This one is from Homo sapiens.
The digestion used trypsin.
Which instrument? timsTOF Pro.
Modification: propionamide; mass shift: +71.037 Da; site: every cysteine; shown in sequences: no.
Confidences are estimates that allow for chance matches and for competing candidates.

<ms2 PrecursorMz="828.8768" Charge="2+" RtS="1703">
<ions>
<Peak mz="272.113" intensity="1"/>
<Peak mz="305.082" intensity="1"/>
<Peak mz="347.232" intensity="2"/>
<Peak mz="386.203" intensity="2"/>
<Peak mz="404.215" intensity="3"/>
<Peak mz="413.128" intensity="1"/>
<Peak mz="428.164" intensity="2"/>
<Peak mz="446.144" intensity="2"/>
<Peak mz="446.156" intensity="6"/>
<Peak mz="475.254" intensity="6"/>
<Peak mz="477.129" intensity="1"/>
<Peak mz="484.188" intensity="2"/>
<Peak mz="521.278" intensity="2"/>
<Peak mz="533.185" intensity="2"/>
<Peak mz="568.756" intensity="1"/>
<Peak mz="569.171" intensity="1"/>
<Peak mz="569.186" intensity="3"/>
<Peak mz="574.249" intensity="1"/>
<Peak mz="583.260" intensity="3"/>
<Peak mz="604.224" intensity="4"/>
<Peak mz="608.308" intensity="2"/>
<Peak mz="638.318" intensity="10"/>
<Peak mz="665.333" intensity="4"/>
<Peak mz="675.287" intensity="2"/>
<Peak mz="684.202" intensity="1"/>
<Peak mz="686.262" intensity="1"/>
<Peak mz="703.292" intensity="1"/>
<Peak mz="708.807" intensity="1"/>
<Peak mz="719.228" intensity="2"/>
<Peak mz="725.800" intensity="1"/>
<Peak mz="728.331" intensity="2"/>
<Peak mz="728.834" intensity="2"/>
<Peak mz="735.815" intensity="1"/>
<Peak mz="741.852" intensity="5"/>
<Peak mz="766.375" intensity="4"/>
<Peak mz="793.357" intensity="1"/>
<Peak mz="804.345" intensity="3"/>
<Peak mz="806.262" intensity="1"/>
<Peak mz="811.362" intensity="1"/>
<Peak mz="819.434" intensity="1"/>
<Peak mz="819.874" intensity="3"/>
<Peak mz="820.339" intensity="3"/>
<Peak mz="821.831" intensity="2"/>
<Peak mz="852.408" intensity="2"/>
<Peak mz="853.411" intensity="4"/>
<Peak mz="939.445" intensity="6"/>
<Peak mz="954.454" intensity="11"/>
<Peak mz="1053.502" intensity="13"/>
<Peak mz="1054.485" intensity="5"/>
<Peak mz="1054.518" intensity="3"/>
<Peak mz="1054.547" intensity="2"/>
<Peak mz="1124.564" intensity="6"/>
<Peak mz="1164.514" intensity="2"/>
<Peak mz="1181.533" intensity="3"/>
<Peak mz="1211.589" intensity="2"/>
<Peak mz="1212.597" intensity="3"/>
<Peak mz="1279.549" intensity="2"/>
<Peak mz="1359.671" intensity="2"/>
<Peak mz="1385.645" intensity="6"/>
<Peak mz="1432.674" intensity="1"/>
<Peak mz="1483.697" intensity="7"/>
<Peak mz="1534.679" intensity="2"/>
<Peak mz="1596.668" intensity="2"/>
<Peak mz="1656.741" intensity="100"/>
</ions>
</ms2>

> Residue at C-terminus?
Lysine [K].

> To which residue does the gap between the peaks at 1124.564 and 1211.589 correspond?
Here the gap is 87.025, a match for serine (S) with its residue mass of 87.032.

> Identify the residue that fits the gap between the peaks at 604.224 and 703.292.
It works out to 99.068, which fits valine (V) (residue mass 99.068).

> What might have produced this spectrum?
1. CPCSAVTSTGSCSIK (high, 99%)

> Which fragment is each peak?
y3 347.232, b3 446.156, y4 521.278, b4 533.185, b5 604.224, y5 608.308, y6 665.333, b6 703.292, y14++ 741.852, y7 766.375, b7 804.345, precursor-H2O++ 819.874, y8 853.411, y9 954.454, y11 1124.564, y12 1211.589, y13 1385.645, precursor 1656.741

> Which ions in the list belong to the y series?
y3, y4, y5, y6, y7, y8, y9, y11, y12, y13 and y14.

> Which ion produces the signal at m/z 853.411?
For m/z 853.411, the assignment is y8: the last 8 residues (STGSCSIK), charge 1+.